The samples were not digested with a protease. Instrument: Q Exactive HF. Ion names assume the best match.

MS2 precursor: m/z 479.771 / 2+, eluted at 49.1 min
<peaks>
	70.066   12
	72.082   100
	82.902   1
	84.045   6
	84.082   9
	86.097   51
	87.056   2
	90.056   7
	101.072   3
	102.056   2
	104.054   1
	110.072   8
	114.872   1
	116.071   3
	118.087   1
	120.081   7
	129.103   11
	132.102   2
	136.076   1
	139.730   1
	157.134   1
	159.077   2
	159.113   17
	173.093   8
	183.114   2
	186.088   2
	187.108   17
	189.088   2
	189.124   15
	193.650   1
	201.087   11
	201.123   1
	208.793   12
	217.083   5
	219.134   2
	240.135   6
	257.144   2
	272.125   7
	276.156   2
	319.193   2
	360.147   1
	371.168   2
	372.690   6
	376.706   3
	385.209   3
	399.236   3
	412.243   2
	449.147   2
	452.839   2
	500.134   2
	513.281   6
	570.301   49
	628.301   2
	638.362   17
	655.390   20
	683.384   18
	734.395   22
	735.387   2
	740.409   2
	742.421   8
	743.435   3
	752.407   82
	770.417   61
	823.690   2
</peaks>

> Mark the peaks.
- y1 +A, 90.056
- y2 +V, 189.124
- y3 +S, 276.156
- b3 +REI, 399.236
- b4 +N, 513.281
- b4++, 257.144
- b5 +G, 570.301
- b6 +I, 683.384
- b7 +S, 770.417
- b7-H2O, 752.407
- b7-H2O++, 376.706
- a6, 655.390
- a7, 742.421
- SV-CO internal, 159.113
- IS-H2O internal, 183.114
- SV internal, 187.108
- IS internal, 201.123
- immonium V, 72.082
- immonium E-H2O, 84.045
- immonium L/I, 86.097
- immonium N, 87.056
- immonium E, 102.056

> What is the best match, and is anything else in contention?
REINGISVA
Chance of being right: 0.85
Alternatives: KAGQQGLSVA (0.15)

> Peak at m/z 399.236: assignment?
The peak at m/z 399.236 is the ion b3, which here means the first 3 residues (REI), charge 1+.